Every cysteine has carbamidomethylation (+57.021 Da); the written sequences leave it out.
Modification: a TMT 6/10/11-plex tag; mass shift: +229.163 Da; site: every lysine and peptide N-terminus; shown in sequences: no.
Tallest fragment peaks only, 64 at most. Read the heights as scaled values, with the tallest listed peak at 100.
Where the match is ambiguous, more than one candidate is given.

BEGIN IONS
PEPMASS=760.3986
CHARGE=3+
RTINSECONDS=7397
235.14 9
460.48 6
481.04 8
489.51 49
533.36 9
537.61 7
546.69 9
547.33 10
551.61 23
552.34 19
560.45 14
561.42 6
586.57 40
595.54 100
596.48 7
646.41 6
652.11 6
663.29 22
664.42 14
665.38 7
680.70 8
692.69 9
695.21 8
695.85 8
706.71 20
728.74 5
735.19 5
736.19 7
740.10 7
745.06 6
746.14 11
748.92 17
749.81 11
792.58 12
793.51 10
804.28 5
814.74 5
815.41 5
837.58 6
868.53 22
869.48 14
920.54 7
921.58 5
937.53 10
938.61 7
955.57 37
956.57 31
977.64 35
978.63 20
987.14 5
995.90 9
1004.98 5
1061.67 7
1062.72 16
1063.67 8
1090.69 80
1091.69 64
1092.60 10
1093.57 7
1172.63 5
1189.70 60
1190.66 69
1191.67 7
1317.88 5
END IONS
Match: YASLQQGLPHSGGFFSTPR
P(correct): 0.99
PTMs: only the fixed ones
Chemical formula: C101[13C]4H156N27[15N]O29
Calculated monoisotopic mass: 2278.1698 Da
Explained intensity: 62%
From protein: AP-5 complex subunit zeta-1 (AP5Z1, O43299)
Location: 186-204
Species: Homo sapiens
Neutral mass: 2278.174 Da
Residues whose order the peaks leave open: Y1-Q5, G13-F15, S16-R19
Peaks accounted for: {"460.48": "y4", "489.51": "b7 2+", "533.36": "b3-H2O", "546.69": "y10 2+", "586.57": "y11-H2O 2+", "595.54": "y11 2+", "646.41": "b4-H2O", "652.11": "y12 2+", "663.29": "b10 2+", "680.70": "y13 2+", "706.71": "b11 2+", "735.19": "b12 2+", "792.58": "b5", "868.53": "y8", "869.48": "y8 isotope", "920.54": "b6", "921.58": "b6 isotope", "937.53": "y9-H2O", "938.61": "y9-H2O isotope", "955.57": "y9", "977.64": "b7", "978.63": "b7 isotope", "1062.72": "a8", "1090.69": "b8", "1091.69": "b8 isotope", "1172.63": "y11-NH3", "1189.70": "y11"}

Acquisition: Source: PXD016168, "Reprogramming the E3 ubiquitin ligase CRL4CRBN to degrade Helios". Sample: Homo sapiens. Sample details: run type: fraction series; strain: Jurkat; material: cells; health: T-cell acute lymphoblastic leukemia cell line; time: 4 hours; tmt channels: vehicle (DMSO) x3, ALV1 1 µM, ALV2 1 µM; fraction: 17. Digested with trypsin. Instrument: Orbitrap Fusion Lumos (fragmentation by CID). Expect fragment mass errors of up to 0.5 m/z.